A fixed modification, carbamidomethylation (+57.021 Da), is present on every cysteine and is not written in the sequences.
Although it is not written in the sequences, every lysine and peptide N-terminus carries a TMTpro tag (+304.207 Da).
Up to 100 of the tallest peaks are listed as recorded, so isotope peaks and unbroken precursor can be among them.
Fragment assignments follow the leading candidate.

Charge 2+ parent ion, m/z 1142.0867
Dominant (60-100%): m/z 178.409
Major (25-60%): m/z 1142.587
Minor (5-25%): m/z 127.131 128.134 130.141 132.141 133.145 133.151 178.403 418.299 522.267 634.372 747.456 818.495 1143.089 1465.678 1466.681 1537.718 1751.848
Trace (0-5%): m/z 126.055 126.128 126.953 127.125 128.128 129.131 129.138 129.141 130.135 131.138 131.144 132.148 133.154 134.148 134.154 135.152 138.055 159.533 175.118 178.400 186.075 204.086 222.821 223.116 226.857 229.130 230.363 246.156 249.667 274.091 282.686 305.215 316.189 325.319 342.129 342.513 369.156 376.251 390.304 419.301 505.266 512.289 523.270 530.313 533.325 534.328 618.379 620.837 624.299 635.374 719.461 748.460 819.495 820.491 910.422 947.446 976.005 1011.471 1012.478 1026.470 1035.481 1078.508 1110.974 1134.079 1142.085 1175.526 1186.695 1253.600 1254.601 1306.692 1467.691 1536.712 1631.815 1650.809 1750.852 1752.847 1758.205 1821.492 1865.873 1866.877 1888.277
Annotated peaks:
m/z 175.118: y1
m/z 246.156: y2
m/z 522.267: y4
m/z 910.422: y8
m/z 1011.471: y9
m/z 1253.600: y11
m/z 1465.678: y13
m/z 1536.712: y14
m/z 1750.852: y16
m/z 1865.873: y17
m/z 418.299: b1
m/z 533.325: b2
m/z 634.372: b3
m/z 747.456: b4
m/z 818.495: b5
m/z 229.130: y2-NH3
m/z 390.304: a1
m/z 719.461: a4
m/z 1142.085: parent(2+)
m/z 342.129: int. PDE
m/z 305.215: whole tag
m/z 126.128: tag reporter
m/z 127.125: tag reporter
m/z 127.131: tag reporter
m/z 128.128: tag reporter
m/z 128.134: tag reporter
m/z 129.131: tag reporter
m/z 129.138: tag reporter
m/z 129.141: tag reporter
m/z 130.135: tag reporter
m/z 130.141: tag reporter
m/z 131.138: tag reporter
m/z 131.144: tag reporter
m/z 132.141: tag reporter
m/z 132.148: tag reporter
m/z 133.145: tag reporter
m/z 133.151: tag reporter
m/z 133.154: tag reporter
m/z 134.148: tag reporter
m/z 134.154: tag reporter
m/z 135.152: tag reporter
m/z 419.301: b1 13C
m/z 523.270: y4 13C
m/z 534.328: b2 13C
m/z 635.374: b3 13C
m/z 748.460: b4 13C
m/z 819.495: b5 13C
m/z 820.491: b5 13C2
m/z 1012.478: y9 13C
m/z 1254.601: y11 13C
m/z 1466.681: y13 13C
m/z 1467.691: y13 13C2
m/z 1537.718: y14 13C
m/z 1866.877: y17 13C
Interpretation: IDTIAPDEITVSSDFEAR - high, 99%
Molecular formula: C93[13C]7H160N22[15N]2O36
Theoretical neutral mass: 2282.1603 Da
Precursor mass error: -0.6 ppm
Source protein: Ephrin type-A receptor 2 (EPHA2, P29317)
Position in protein: 142-159
Organism: Homo sapiens
Stretches of unproven order: P6-D7, E8-I9, V11-D14, F15-E16

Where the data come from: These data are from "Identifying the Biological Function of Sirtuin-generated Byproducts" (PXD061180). The sample derives from Homo sapiens. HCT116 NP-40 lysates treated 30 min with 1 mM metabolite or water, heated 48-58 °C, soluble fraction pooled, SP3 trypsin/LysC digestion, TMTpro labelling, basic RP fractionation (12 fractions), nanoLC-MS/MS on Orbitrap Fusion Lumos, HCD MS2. Recorded for this sample: strain: HCT116; material: cell lysate; extract: soluble fraction after 48-58 °C heat gradient; multiplexed treatments: water control, O-acetyl-ADP-ribose, ADP-ribose, nicotinamide, NAD, AMP (1 mM each). Protein digestion was performed with trypsin. Acquisition: HCD on Orbitrap Fusion Lumos.